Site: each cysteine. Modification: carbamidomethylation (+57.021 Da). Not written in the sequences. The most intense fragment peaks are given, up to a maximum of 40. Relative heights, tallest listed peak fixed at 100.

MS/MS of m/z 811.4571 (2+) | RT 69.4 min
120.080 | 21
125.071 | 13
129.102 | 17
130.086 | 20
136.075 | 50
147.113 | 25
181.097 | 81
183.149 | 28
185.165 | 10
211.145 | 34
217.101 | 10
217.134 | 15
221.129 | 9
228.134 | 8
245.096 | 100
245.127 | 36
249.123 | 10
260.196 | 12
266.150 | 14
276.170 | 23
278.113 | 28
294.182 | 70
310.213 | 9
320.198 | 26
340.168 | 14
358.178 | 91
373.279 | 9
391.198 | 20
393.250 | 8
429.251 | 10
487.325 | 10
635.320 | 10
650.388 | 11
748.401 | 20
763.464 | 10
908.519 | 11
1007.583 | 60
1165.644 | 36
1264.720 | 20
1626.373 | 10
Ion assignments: {"120.08": "F immonium", "129.10": "y1-H2O", "130.09": "y1-NH3", "136.08": "Y immonium", "147.11": "y1", "181.10": "b2-CH4SO", "183.15": "internal PL-CO", "211.15": "internal PL", "217.10": "a2", "217.13": "internal PF-CO", "228.13": "internal NL", "245.10": "b2", "245.13": "internal PF", "260.20": "y2", "278.11": "internal YN", "294.18": "b3-CH4SO", "310.21": "internal PLV", "340.17": "b3-H2O", "358.18": "b3", "373.28": "y3", "391.20": "internal IYN", "393.25": "b4-CH4SO", "487.33": "y4", "635.32": "internal PFIYN", "650.39": "y5", "748.40": "internal PFIYNL", "763.46": "y6", "908.52": "b9-CH4SO", "1007.58": "y8", "1165.64": "y10", "1264.72": "y11"}
Best hit: M[Oxidation]PLVGTPFIYNLIK
Estimated confidence: very strong, 99%
Modified residues: oxidation on M1 | Elemental formula: C78H124N16O19S | Monoisotopic mass: 1620.8949 Da | Precursor mass error: +2.9 ppm | Share of listed intensity explained: 88% | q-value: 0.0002 | Protein match: DUF2147 domain-containing protein (TPE_1816, S5ZVH4) | Position in protein: 96-109 | Observed mass: 1620.900 Da

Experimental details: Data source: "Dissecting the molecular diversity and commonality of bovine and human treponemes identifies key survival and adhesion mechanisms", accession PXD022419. Experimental condition: organism: Treponema pedis; material: cell pellet. Protease for the digest: trypsin. MS instrument: Q Exactive.